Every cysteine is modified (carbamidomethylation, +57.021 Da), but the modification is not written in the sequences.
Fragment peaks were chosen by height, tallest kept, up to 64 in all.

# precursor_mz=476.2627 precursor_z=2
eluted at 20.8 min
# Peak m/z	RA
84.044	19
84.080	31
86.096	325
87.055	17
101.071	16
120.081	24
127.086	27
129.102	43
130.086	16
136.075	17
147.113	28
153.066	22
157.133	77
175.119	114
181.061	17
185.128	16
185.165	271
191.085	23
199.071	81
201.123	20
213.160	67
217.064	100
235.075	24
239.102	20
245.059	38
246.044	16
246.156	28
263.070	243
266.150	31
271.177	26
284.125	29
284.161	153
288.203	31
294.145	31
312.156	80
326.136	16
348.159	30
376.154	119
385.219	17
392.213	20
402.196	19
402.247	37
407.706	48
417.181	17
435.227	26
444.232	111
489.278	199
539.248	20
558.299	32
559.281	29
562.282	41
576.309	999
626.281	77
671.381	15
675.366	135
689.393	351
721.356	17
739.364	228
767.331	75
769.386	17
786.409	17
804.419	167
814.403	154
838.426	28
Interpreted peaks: 84.08 (immonium K-NH3), 86.10 (immonium L/I), 129.10 (y1-H2O), 130.09 (y1-NH3), 147.11 (y1), 185.17 (a2), 213.16 (b2), 348.16 (internal-LSM[Oxidation]), 392.21 (y4), 539.25 (y5), 562.28 (y6-CH4SO), 626.28 (y6), 675.37 (y7-CH4SO), 721.36 (y7-H2O), 739.36 (y7), 838.43 (y8)
Leading candidate: LVLSM[Oxidation]SASK
Probability correct: 99%
Competing matches: none in contention
PTMs: oxidation on M5 | Formula: C40H74N10O14S | Monoisotopic mass: 950.5107 Da | Explained intensity: 27% | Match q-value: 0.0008 | Residues whose order the peaks leave open: S6-S8
Probably mixed in: M[Oxidation]DISSNIR [z=2] - 175.12 (y1), 263.07 (b2), 288.20 (y2), 376.15 (b3), 402.25 (y3), 489.28 (y4), 576.31 (y5), 689.39 (y6), 804.42 (y7)

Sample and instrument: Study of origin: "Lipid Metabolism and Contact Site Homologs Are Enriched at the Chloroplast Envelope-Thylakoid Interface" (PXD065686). Species of origin: Lathyrus oleraceus. Digest: trypsin. The data come from Orbitrap Eclipse.